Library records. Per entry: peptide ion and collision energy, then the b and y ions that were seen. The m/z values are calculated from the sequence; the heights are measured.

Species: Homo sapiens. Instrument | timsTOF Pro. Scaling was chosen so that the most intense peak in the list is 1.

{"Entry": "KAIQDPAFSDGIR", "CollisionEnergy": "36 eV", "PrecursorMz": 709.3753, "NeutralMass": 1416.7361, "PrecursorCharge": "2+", "peaks": [[313.223, 0.57, "b3"], [345.224, 1.00, "y3"], [547.283, 0.32, "y5"], [556.309, 0.36, "b5"], [694.352, 0.40, "y6"], [862.442, 0.30, "y8"], [977.469, 0.47, "y9"], [1105.527, 0.28, "y10"]]}

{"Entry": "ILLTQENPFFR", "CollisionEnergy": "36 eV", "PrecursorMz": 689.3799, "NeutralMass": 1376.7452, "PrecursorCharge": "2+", "peaks": [[227.175, 0.38, "b2"], [441.307, 0.74, "b4"], [469.256, 1.00, "y3"], [566.309, 0.66, "y4"], [680.352, 0.93, "y5"], [937.453, 0.85, "y7"], [1038.500, 0.54, "y8"], [1151.584, 0.44, "y9"]]}

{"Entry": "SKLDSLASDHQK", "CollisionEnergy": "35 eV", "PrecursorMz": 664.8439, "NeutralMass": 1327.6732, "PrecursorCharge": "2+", "peaks": [[275.171, 0.75, "y2"], [329.218, 0.66, "b3"], [412.230, 1.00, "y3"], [444.245, 0.61, "b4"], [527.257, 0.18, "y4"], [531.277, 0.84, "b5"], [614.289, 0.64, "y5"], [644.361, 0.34, "b6"], [685.326, 0.83, "y6"], [715.398, 0.65, "b7"], [798.410, 0.53, "y7"], [802.430, 0.26, "b8"], [885.442, 0.44, "y8"], [917.457, 0.26, "b9"], [1000.469, 0.84, "y9"], [1113.553, 0.83, "y10"]]}

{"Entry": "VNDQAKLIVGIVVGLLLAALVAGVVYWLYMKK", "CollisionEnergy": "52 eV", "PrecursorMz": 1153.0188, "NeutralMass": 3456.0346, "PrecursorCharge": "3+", "peaks": [[528.241, 0.51, "b5"], [569.312, 0.32, "y4"], [625.877, 1.00, "b12 2+"], [703.922, 0.34, "b14 2+"], [1001.127, 0.62, "b20 2+"], [1153.689, 0.63, "y21 2+"], [1286.697, 0.42, "y10"]]}

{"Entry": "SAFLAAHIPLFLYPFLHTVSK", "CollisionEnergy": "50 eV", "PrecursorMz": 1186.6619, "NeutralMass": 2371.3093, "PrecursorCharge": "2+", "peaks": [[490.266, 0.19, "b5"], [698.362, 0.19, "b7"], [811.446, 1.00, "b8"], [1168.651, 0.45, "b11"], [1204.672, 0.27, "y10"], [1561.878, 0.31, "y13"]]}

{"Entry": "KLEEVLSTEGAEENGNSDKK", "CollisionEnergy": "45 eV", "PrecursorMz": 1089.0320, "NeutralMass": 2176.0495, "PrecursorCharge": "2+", "peaks": [[275.208, 1.00, "y2"], [500.271, 0.87, "b4"], [799.456, 0.22, "b7"], [900.504, 0.96, "b8"], [1029.546, 0.57, "b9"], [1378.608, 0.43, "y13"]]}

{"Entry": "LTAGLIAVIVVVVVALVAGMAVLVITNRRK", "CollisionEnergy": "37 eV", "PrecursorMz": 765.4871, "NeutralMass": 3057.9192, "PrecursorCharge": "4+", "peaks": [[343.198, 0.63, "b4"], [456.282, 0.51, "b5"], [569.366, 0.52, "b6"], [640.403, 0.78, "b7"], [650.898, 0.46, "y11 2+"], [679.408, 1.00, "y12 2+"], [714.927, 0.86, "y13 2+"], [739.471, 0.33, "b8"], [764.461, 0.71, "y14 2+"], [821.003, 0.51, "y15 2+"], [852.555, 0.57, "b9"], [856.522, 0.46, "y16 2+"], [906.056, 0.21, "y17 2+"], [951.624, 0.27, "b10"], [955.590, 0.15, "y18 2+"], [1050.692, 0.46, "b11"], [1054.659, 0.81, "y20 2+"], [1104.193, 0.30, "y21 2+"], [1210.269, 0.34, "y23 2+"]]}